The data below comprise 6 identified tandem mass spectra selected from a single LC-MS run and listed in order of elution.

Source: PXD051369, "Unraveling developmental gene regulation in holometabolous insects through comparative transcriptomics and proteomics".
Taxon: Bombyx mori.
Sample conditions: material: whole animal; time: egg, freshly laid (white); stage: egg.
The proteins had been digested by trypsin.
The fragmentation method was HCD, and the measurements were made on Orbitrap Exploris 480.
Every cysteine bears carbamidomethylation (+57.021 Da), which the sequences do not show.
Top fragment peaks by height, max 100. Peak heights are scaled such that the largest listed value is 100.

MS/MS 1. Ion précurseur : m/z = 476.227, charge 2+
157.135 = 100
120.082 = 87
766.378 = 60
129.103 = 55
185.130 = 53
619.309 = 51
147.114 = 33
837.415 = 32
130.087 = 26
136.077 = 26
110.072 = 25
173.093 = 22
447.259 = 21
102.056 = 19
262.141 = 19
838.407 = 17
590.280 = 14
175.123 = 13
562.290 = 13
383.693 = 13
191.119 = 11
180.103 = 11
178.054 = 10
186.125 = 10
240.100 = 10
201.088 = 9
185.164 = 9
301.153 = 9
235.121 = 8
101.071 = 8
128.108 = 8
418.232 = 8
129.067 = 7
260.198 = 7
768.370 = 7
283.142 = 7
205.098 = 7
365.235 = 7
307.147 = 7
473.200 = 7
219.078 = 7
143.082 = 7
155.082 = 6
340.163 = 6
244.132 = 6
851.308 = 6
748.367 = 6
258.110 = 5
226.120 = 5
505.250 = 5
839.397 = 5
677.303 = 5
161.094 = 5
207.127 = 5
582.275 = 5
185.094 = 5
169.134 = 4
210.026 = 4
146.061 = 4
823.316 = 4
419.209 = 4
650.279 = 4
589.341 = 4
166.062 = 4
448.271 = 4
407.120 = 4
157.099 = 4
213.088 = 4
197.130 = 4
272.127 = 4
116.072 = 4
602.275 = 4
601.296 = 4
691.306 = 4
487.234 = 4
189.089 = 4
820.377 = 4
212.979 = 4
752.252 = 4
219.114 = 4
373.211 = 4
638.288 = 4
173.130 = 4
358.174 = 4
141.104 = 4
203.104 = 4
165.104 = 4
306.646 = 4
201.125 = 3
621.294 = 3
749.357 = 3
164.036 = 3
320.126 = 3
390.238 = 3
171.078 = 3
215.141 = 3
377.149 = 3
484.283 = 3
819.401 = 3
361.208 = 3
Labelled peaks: y1 at 147.114, y2 at 307.147, y5 at 650.279, b2 at 189.089, y1-H2O at 129.103, y1-NH3 at 130.087, b2-H2O at 171.078, a2 at 161.094, imm E at 102.056
Best match: TSIEVDCK - very likely, 90%
Probably co-isolated: LAFGDGKDK, charge 2, m/z 475.75; its peaks: b2 at 185.130, y2 at 262.141, y3 at 390.238, y4 at 447.259, y6 at 619.309, y7 at 766.378, y8 at 837.415

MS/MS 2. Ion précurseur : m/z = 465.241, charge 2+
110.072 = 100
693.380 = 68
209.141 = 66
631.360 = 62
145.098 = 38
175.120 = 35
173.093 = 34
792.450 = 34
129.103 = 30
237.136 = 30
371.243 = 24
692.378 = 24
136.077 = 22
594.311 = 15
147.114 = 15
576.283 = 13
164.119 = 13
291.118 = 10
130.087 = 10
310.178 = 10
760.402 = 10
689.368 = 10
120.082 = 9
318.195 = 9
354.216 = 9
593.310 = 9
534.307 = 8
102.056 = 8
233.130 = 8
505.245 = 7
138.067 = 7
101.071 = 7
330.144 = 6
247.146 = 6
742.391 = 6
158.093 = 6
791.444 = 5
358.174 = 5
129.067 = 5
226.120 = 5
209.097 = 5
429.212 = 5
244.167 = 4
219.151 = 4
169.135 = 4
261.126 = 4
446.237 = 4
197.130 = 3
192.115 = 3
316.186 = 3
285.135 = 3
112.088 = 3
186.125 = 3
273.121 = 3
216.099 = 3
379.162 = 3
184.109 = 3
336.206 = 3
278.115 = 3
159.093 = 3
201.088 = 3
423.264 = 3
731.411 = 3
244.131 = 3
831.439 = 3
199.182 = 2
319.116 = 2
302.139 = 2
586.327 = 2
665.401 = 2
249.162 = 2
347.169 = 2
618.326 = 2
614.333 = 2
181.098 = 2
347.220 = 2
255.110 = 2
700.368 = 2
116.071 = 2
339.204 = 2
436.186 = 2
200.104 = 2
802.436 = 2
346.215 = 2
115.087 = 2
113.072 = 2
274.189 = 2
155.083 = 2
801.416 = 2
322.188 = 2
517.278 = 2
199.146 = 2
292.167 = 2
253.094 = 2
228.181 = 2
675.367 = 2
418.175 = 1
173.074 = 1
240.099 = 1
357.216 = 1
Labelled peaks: y1 at 147.114, y2 at 310.178, y3 at 423.264, y4 at 586.327, y5 at 700.368, y6 at 801.416, b2 at 129.067, y1-H2O at 129.103, y1-NH3 at 130.087, y2-H2O at 292.167, a2 at 101.071, imm Y at 136.077
Best match: AGTNYIYK - very likely, 90%
Probably co-isolated: HVVFVGDR, charge 2, m/z 464.76; its peaks: y1 at 175.120, b2 at 237.136, b3 at 336.206, y3 at 347.169, y4 at 446.237, y5 at 593.310, y6 at 692.378, y7 at 791.444

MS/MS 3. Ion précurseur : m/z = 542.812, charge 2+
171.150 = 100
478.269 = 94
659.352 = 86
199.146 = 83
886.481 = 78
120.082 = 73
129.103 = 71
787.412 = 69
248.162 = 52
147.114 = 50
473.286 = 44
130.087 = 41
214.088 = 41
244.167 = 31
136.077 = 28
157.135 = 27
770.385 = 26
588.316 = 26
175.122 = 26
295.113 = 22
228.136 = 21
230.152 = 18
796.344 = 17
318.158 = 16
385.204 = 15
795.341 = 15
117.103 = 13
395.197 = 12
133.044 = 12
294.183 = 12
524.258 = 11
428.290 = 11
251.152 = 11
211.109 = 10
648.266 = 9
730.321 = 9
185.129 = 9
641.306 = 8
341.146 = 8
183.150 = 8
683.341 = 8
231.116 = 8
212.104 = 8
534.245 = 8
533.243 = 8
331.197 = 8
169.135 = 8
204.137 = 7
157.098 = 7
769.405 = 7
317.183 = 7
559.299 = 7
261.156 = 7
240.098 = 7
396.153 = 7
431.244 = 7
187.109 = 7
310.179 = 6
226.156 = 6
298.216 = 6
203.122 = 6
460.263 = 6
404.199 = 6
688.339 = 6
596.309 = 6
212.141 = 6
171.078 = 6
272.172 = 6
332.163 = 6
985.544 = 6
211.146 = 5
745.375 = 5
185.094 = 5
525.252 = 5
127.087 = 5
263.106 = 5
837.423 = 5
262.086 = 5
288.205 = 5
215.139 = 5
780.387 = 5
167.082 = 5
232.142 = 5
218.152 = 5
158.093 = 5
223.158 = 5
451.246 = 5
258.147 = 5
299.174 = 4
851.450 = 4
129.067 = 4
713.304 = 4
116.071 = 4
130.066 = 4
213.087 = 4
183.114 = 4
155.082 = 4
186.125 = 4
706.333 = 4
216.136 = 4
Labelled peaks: y1 at 175.122, y2 at 288.205, y4 at 473.286, y5 at 588.316, y6 at 659.352, y7 at 787.412, y8 at 886.481, y9 at 985.544, b2 at 199.146, b3 at 298.216, y1-NH3 at 158.093, y7-H2O at 769.405, y7-NH3 at 770.385, y7-H2O^2 at 385.204, a2 at 171.150, int. VQA at 299.174
Best match: VVVQADGQIR - near certain, 99%
Probably co-isolated: CTKPNEVFDECPK, charge 3, m/z 541.91; its peaks: y1 at 147.114, y2 at 244.167, b2 at 262.086, y3 at 404.199, y4 at 533.243, y5 at 648.266, b6 at 730.321, y6 at 795.341

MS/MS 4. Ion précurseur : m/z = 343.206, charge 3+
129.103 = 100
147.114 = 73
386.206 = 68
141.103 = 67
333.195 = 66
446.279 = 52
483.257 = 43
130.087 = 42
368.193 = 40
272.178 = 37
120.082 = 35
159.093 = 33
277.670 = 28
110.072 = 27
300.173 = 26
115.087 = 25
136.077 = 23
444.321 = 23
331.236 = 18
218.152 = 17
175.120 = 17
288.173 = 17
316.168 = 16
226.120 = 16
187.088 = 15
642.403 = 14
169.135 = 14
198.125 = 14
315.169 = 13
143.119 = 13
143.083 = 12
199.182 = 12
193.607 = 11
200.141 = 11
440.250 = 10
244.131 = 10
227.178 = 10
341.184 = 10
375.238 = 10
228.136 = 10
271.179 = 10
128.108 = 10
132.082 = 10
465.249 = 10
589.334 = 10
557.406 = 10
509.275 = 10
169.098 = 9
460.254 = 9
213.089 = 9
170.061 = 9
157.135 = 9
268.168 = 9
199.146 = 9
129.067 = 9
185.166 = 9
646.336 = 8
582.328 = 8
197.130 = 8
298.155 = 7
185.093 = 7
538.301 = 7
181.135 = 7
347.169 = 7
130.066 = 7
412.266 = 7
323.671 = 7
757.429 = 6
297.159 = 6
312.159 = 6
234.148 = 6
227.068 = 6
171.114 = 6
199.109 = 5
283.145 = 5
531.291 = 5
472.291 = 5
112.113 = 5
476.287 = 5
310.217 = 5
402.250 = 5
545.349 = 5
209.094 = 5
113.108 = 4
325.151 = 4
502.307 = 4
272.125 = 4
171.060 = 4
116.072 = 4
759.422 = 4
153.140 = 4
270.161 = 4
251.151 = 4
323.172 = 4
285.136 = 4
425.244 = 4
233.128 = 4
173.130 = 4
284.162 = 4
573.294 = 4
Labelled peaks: y1 at 147.114, y2 at 333.195, y3 at 446.279, y4 at 545.349, y5 at 642.403, y6 at 757.429, b2 at 143.083, b3 at 271.179, b4 at 386.206, b4^2 at 193.607, b5 at 483.257, b6 at 582.328, y1-H2O at 129.103, y1-NH3 at 130.087, y2-NH3 at 316.168, b4-H2O at 368.193, b4-NH3^2 at 185.093, b5-H2O at 465.249, b5-H2O^2 at 233.128, a2 at 115.087, int. PVL at 310.217, int. DPV at 312.159, int. AKD at 315.169, int. KDP at 341.184, int. DPVL at 425.244, imm W at 159.093
Best match: AAKDPVLWK - near certain, 99%

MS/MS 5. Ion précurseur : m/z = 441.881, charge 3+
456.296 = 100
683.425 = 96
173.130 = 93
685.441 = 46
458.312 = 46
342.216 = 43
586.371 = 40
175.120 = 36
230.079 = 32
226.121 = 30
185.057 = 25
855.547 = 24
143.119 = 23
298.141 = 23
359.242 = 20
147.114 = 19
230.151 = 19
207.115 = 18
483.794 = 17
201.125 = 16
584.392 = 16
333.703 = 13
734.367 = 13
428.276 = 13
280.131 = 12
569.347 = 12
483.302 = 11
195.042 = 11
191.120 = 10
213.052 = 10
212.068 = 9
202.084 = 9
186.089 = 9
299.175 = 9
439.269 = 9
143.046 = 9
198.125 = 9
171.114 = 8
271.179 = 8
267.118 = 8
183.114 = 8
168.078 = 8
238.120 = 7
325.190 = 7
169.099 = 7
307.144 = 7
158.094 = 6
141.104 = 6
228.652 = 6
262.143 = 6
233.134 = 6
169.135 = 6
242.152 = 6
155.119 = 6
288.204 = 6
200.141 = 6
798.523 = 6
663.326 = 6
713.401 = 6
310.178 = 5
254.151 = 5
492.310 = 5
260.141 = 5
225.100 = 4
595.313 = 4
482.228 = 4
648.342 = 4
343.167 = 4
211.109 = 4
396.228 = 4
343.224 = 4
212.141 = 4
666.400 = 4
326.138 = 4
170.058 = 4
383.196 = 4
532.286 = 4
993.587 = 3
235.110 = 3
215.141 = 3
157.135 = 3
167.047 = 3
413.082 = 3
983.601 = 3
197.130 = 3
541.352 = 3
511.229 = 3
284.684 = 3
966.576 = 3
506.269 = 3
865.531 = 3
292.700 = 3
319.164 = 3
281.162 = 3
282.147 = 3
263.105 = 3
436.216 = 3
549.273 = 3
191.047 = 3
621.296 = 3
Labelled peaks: y1 at 175.120, y5 at 532.286, y6 at 663.326, y7 at 734.367, y8^2 at 436.216, y1-NH3 at 158.094, a2 at 191.120
Best match: FAFSHAMAQSAR - very likely, 90%

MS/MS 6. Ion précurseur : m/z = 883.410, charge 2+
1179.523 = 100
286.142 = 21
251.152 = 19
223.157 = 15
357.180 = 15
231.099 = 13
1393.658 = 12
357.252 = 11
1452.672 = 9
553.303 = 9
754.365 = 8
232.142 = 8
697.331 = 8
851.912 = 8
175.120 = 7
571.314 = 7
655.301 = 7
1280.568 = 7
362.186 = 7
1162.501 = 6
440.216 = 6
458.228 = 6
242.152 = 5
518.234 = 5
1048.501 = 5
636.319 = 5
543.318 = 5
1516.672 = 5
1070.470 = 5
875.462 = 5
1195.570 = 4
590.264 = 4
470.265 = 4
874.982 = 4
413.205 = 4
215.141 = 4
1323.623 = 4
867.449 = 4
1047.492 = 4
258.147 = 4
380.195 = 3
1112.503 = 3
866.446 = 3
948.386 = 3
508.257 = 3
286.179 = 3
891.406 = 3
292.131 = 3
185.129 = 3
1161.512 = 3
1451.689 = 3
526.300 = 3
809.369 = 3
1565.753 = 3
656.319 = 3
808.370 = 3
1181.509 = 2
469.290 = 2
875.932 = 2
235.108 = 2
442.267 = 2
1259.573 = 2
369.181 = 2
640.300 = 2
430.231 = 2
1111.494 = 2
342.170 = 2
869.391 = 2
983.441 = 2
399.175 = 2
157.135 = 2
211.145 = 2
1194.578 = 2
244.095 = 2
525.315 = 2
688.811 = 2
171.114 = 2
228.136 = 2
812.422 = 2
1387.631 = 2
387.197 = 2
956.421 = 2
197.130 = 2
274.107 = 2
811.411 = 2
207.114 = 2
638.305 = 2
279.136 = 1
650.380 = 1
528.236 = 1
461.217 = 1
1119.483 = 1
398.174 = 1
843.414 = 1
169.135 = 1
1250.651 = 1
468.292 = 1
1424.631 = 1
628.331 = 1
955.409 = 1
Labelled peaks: y1 at 175.120, y6 at 636.319, y8 at 808.370, y9 at 955.409, y11 at 1111.494, b2 at 251.152, b3 at 380.195, b4 at 508.257, b7 at 811.411, y4-NH3 at 461.217, y9-CH4SO at 891.406, y11-CH4SO at 1047.492, b3-H2O at 362.186, b5-NH3 at 638.305, b10-H2O at 1112.503, a2 at 223.157, y8 iso1 at 809.369, y9 iso1 at 956.421
Best match: HLEQFGVM[Oxidation]GDSATAMR - very likely, 90%